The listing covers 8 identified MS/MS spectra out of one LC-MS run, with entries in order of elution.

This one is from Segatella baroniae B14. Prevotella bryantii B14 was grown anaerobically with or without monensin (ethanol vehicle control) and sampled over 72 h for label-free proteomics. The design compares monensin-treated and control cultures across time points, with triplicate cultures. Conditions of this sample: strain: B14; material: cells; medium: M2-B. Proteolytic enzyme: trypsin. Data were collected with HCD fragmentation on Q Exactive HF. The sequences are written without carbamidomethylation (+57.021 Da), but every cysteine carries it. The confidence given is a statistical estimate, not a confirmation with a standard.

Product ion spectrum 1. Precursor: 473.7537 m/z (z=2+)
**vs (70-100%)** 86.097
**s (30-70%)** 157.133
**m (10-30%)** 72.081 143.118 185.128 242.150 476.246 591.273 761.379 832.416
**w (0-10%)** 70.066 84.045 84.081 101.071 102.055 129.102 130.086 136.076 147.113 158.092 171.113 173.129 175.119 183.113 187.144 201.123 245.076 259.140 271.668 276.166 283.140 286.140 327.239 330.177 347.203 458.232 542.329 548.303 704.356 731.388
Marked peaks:
- 175.119: y1 +R
- 276.166: y2 +T
- 347.203: y3 +A
- 476.246: y4 +E
- 591.273: y5 +D
- 704.356: y6 +I
- 761.379: y7 +G
- 832.416: y8 +A
- 185.128: b2 +LA
- 242.150: b3 +G
- 158.092: y1-NH3
- 259.140: y2-NH3
- 330.177: y3-NH3
- 458.232: y4-H2O
- 157.133: a2
- 143.118: internal-GI-CO
- 171.113: internal-GI
- 245.076: internal-DE
- 286.140: internal-GID
- 84.045: Imm-E-H2O
- 86.097: Imm-L/I
- 102.055: Imm-E
Rank 1: LAGIDEATR via the M+1 peak
Chance of being right: 0.99
Competing matches: none in contention
Molecular formula: C39H68N12O15 | Theoretical neutral mass: 944.4927 Da | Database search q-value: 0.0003 | Observed mass: 945.493 Da (M+1 peak)

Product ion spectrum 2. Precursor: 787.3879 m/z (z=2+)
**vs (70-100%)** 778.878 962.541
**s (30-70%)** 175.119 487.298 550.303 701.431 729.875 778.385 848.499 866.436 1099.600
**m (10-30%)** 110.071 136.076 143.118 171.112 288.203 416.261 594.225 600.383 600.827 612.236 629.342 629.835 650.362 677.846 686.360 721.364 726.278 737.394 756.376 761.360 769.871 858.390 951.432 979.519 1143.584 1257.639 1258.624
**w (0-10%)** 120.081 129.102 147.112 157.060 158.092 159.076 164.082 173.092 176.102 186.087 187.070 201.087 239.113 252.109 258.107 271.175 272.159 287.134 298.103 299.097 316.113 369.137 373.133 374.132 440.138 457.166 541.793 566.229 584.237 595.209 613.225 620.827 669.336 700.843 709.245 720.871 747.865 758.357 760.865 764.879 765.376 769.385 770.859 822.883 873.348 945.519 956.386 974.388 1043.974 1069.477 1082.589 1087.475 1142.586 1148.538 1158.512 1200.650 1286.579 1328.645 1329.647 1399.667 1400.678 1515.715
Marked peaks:
- 175.119: y1 +R
- 288.203: y2 +L
- 416.261: y3 +Q
- 487.298: y4 +A
- 600.383: y5 +I
- 701.431: y6 +T
- 848.499: y7 +F
- 962.541: y8 +N
- 1099.600: y9 +H
- 550.303: y9++
- 1200.650: y10 +T
- 600.827: y10++
- 629.342: y11++ +G
- 686.360: y12++ +N
- 729.875: y13++ +S
- 374.132: b4
- 612.236: b6 +TH
- 726.278: b7 +N
- 873.348: b8 +F
- 974.388: b9 +T
- 1087.475: b10 +I
- 1158.512: b11 +A
- 1286.579: b12 +Q
- 1399.667: b13 +L
- 158.092: y1-NH3
- 271.175: y2-NH3
- 945.519: y8-NH3
- 541.793: y9-NH3++
- 620.827: y11-NH3++
- 677.846: y12-NH3++
- 720.871: y13-H2O++
- 721.364: y13-NH3++
- 299.097: b3-H2O
- 457.166: b5-H2O
- 594.225: b6-H2O
- 595.209: b6-NH3
- 956.386: b9-H2O
- 1069.477: b10-H2O
- 584.237: a6
- 778.385: precursor-H2O++
- 778.878: precursor-NH3++
- 159.076: internal-GT
- 239.113: internal-TH
- 252.109: internal-HN
- 110.071: Imm-H
- 120.081: Imm-F
- 1400.678: b13 isotope
Rank 1: N(+0.98)SNGTHNFTIAQLR
Chance of being right: 0.99
Competing matches: none in contention
Molecular formula: C66H104N22O23 | Theoretical neutral mass: 1572.7645 Da | Observed mass: 1572.761 Da

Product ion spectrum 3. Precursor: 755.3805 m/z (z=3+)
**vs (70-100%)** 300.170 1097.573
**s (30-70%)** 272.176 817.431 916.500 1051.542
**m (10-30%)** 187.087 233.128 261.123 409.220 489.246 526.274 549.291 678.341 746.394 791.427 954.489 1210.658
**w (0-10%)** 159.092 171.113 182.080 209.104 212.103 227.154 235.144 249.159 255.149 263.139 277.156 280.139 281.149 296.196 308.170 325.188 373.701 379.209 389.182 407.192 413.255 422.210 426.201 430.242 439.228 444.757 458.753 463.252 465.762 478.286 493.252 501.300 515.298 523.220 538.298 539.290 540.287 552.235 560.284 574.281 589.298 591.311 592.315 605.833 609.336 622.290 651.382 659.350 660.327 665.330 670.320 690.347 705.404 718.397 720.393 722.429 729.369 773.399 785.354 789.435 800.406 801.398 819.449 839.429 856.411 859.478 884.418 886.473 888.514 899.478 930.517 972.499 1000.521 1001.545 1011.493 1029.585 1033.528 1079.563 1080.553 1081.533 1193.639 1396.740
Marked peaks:
- 463.252: y4
- 591.311: y5 +Q
- 678.341: y6 +S
- 791.427: y7 +I
- 954.489: y8 +Y
- 1051.542: y9 +P
- 526.274: y9++
- 263.139: b2 +YV
- 426.201: b3 +Y
- 539.290: b4 +I
- 670.320: b5 +M
- 785.354: b6 +D
- 884.418: b7 +V
- 574.281: y5-NH3
- 660.327: y6-H2O
- 1033.528: y9-H2O
- 235.144: a2
- 592.315: y5 isotope
Rank 1: YVYIMDVASGIPYISQTQSK via the M+1 peak
Chance of being right: 0.99
Competing matches: none in contention
Molecular formula: C103H159N23O32S | Theoretical neutral mass: 2262.1242 Da | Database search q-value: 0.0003 | Observed mass: 2263.120 Da (M+1 peak)

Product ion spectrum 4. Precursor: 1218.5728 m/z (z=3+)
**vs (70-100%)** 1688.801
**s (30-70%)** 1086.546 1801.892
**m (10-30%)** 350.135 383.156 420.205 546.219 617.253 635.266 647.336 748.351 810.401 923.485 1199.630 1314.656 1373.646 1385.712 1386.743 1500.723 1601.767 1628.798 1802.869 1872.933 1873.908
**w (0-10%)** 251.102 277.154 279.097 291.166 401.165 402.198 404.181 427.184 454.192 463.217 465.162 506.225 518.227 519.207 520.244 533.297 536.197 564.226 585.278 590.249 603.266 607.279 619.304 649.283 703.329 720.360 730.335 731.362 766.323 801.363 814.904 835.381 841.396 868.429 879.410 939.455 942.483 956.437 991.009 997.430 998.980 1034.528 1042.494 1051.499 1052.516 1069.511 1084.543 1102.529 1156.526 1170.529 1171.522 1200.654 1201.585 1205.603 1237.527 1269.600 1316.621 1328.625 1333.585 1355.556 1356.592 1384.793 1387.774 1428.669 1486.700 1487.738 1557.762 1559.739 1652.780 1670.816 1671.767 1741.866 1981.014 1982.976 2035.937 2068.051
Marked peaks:
- 731.362: y6
- 868.429: y7 +H
- 939.455: y8 +A
- 1102.529: y9 +Y
- 1201.585: y10 +V
- 1316.621: y11 +D
- 1373.646: y12 +G
- 1486.700: y13 +L
- 1557.762: y14 +A
- 1628.798: y15 +A
- 814.904: y15++
- 1741.866: y16 +I
- 942.483: y18++ +AA
- 1981.014: y19 +P
- 991.009: y19++
- 2068.051: y20 +S
- 1034.528: y20++
- 1328.625: y25++
- 1688.801: y31++
- 277.154: b2 +YL
- 520.244: b4 +EN
- 997.430: b8
- 1355.556: b11 +DDQ
- 1356.592: y12-NH3
- 350.135: internal-YDA
Rank 1: YLENYDAQDDQMVSPAAIAALGDVYAHNNQLDK via the M+1 peak
Chance of being right: 0.95
Competing matches: none in contention
Molecular formula: C158H238N42O56S | Theoretical neutral mass: 3651.6788 Da | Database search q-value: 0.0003 | Observed mass: 3652.697 Da (M+1 peak)

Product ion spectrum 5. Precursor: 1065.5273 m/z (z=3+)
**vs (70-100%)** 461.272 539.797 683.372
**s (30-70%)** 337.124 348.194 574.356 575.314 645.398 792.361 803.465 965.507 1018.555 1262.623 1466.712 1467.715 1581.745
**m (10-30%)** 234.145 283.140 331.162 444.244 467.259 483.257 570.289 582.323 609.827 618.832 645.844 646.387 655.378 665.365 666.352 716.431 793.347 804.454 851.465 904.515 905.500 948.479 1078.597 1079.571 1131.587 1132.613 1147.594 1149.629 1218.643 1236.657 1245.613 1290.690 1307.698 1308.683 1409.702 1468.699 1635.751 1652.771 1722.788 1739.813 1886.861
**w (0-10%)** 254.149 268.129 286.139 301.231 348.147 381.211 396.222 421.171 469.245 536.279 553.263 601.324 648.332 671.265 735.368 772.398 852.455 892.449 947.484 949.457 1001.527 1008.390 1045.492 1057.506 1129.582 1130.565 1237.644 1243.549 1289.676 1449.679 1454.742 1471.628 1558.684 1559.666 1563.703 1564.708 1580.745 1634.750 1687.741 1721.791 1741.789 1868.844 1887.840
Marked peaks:
- 234.145: y2 +SK
- 348.194: y3 +N
- 461.272: y4 +L
- 574.356: y5 +I
- 645.398: y6 +A
- 716.431: y7 +A
- 803.465: y8 +S
- 904.515: y9 +T
- 1018.555: y10 +N
- 1147.594: y11 +E
- 1262.623: y12 +D
- 1409.702: y13 +F
- 1466.712: y14 +G
- 1581.745: y15 +N(+0.98)
- 1652.771: y16 +A
- 1739.813: y17 +S
- 1886.861: y18 +F
- 286.139: b3 +TPS
- 570.289: b6 +IGN
- 683.372: b7 +L
- 851.465: b9 +PA
- 965.507: b10 +N
- 1078.597: b11 +L
- 1149.629: b12 +A
- 1236.657: b13 +S
- 1307.698: b14 +A
- 331.162: y3-NH3
- 444.244: y4-NH3
- 1001.527: y10-NH3
- 1129.582: y11-H2O
- 1130.565: y11-NH3
- 1245.613: y12-NH3
- 1449.679: y14-NH3
- 1564.708: y15-NH3
- 1634.750: y16-H2O
- 1635.751: y16-NH3
- 1721.791: y17-H2O
- 1722.788: y17-NH3
- 1868.844: y18-H2O
- 268.129: b3-H2O
- 381.211: b4-H2O
- 553.263: b6-NH3
- 665.365: b7-H2O
- 666.352: b7-NH3
- 947.484: b10-H2O
- 948.479: b10-NH3
- 1132.613: b12-NH3
- 1218.643: b13-H2O
- 1289.676: b14-H2O
- 655.378: a7
- 283.140: internal-PAN
- 396.222: internal-NLPA
- 421.171: internal-FSAN(+0.98)
- 467.259: internal-PANLA
- 469.245: internal-PSIGN
- 582.323: internal-PSIGNL
- 1290.690: b14-H2O isotope
- 1467.715: y14 isotope
Rank 1: TPSIGNLPANLASAFSAN(+0.98)GFDENTSAAILNSK via the M+1 peak
Chance of being right: 0.90
Competing matches: none in contention
Molecular formula: C138H217N37O50 | Theoretical neutral mass: 3192.5575 Da | Observed mass: 3193.560 Da (M+1 peak)

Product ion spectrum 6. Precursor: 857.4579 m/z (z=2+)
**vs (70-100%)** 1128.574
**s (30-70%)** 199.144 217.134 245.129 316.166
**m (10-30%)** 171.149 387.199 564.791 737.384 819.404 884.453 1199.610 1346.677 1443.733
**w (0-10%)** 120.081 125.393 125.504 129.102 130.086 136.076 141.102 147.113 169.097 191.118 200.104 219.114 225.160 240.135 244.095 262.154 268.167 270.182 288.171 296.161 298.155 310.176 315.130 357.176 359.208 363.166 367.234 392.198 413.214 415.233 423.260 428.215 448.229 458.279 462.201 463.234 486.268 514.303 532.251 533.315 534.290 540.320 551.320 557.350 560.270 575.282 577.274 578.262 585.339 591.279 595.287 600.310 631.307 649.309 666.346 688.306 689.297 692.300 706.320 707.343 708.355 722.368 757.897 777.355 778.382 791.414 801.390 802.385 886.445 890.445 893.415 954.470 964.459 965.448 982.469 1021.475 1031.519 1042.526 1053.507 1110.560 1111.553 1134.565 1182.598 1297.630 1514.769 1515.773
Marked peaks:
- 147.113: y1 +K
- 310.176: y2 +Y
- 423.260: y3 +L
- 551.320: y4 +Q
- 666.346: y5 +D
- 737.384: y6 +A
- 884.453: y7 +F
- 1031.519: y8 +F
- 1128.574: y9 +P
- 564.791: y9++
- 1199.610: y10 +A
- 600.310: y10++
- 1346.677: y11 +F
- 1443.733: y12 +P
- 722.368: y12++
- 1514.769: y13 +A
- 199.144: b2 +VV
- 270.182: b3 +A
- 367.234: b4 +P
- 514.303: b5 +F
- 585.339: b6 +A
- 129.102: y1-H2O
- 130.086: y1-NH3
- 534.290: y4-NH3
- 1110.560: y9-H2O
- 1111.553: y9-NH3
- 171.149: a2
- 141.102: internal-AP-CO
- 169.097: internal-AP
- 191.118: internal-FA-CO
- 217.134: internal-PF-CO
- 219.114: internal-FA
- 244.095: internal-DQ
- 245.129: internal-PF
- 268.167: internal-VAP
- 315.130: internal-ADQ
- 316.166: internal-APF
- 357.176: internal-DQL
- 392.198: internal-PFF
- 415.233: internal-VAPF
- 428.215: internal-ADQL
- 462.201: internal-FADQ
- 463.234: internal-FAPF
- 578.262: internal-PFFAD
- 706.320: internal-PFFADQ
- 120.081: Imm-F
- 136.076: Imm-Y
- 1515.773: y13 isotope
Rank 1: VVAPFAPFFADQLYK via the M+1 peak
Chance of being right: 0.99
Competing matches: none in contention
Molecular formula: C86H121N17O20 | Theoretical neutral mass: 1711.8974 Da | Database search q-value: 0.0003 | Observed mass: 1712.901 Da (M+1 peak)

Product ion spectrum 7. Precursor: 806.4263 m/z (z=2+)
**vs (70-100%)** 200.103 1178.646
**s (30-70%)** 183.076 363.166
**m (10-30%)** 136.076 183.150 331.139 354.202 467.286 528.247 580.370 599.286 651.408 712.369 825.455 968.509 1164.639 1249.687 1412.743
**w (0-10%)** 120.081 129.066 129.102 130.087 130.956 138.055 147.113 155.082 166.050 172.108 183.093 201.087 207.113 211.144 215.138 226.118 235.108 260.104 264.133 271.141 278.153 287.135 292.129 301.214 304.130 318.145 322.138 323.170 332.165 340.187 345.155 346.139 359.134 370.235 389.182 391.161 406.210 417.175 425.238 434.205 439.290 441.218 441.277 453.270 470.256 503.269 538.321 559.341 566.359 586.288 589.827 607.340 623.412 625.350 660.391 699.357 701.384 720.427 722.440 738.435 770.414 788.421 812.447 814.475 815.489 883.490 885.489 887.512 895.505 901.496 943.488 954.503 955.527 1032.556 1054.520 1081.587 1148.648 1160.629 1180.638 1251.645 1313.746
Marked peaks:
- 147.113: y1 +K
- 278.153: y2 +M
- 441.218: y3 +Y
- 528.247: y4 +S
- 599.286: y5 +A
- 712.369: y6 +I
- 825.455: y7 +L
- 968.509: y8 +E(+14.02)
- 1081.587: y9 +I
- 1178.646: y10 +P
- 589.827: y10++
- 1249.687: y11 +A
- 625.350: y11++
- 1412.743: y12 +Y
- 200.103: b2 +AQ
- 363.166: b3 +Y
- 434.205: b4 +A
- 129.102: y1-H2O
- 130.087: y1-NH3
- 1160.629: y10-H2O
- 183.076: b2-NH3
- 345.155: b3-H2O
- 346.139: b3-NH3
- 417.175: b4-NH3
- 172.108: a2
- 406.210: a4
- 183.150: internal-PI-CO
- 207.113: internal-YA-CO
- 211.144: internal-PI
- 235.108: internal-YA
- 264.133: internal-QY-CO
- 292.129: internal-QY
- 304.130: internal-ASY-H2O
- 322.138: internal-ASY
- 354.202: internal-PIE(+14.02)
- 370.235: internal-IE(+14.02)L
- 425.238: internal-APIE(+14.02)
- 467.286: internal-PIE(+14.02)L
- 580.370: internal-PIE(+14.02)LI
- 651.408: internal-PIE(+14.02)LIA
- 136.076: Imm-Y
Rank 1: AQYAPIE(+14.02)LIASYMK
Chance of being right: 0.90
Competing matches: none in contention
Molecular formula: C75H118N16O21S | Theoretical neutral mass: 1610.8378 Da | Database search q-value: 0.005 | Observed mass: 1610.838 Da

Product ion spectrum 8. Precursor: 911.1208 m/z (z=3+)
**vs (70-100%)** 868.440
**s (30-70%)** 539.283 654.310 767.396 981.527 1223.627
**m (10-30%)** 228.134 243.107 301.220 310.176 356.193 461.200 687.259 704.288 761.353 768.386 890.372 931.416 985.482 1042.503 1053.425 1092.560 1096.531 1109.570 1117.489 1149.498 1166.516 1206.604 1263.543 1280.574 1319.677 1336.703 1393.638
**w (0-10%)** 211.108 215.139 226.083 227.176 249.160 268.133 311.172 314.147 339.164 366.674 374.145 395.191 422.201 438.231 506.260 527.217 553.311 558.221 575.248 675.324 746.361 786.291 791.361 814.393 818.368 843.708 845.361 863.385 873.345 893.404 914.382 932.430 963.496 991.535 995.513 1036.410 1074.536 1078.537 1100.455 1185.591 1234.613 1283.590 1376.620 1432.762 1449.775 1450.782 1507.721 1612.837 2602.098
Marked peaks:
- 310.176: y2 +YK
- 438.231: y3 +Q
- 539.283: y4 +T
- 654.310: y5 +D
- 767.396: y6 +L
- 868.440: y7 +T
- 981.527: y8 +L
- 1109.570: y9 +Q
- 1223.627: y10 +N
- 1336.703: y11 +L
- 1449.775: y12 +L
- 1612.837: y13 +Y
- 228.134: b2 +LN
- 931.416: b8
- 1117.489: b9 +W
- 1280.574: b10 +Y
- 1393.638: b11 +L
- 963.496: y8-H2O
- 1092.560: y9-NH3
- 1206.604: y10-NH3
- 1319.677: y11-NH3
- 1432.762: y12-NH3
- 211.108: b2-NH3
- 395.191: b4-NH3
- 914.382: b8-NH3
- 1100.455: b9-NH3
- 1263.543: b10-NH3
- 1376.620: b11-NH3
- 215.139: internal-LT
- 227.176: internal-LL
- 243.107: internal-NQ
- 356.193: internal-LNQ
- 461.200: internal-PSFE
- 575.248: internal-PSFEN
- 704.288: internal-PSFENE
- 1450.782: y12 isotope
Rank 1: LNPSFENEWYLLNQLTLDTQYK via the M+2 peak
Chance of being right: 0.99
Competing matches: none in contention
Molecular formula: C126H185N29O39 | Theoretical neutral mass: 2728.3384 Da | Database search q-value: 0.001 | Observed mass: 2730.341 Da (M+2 peak)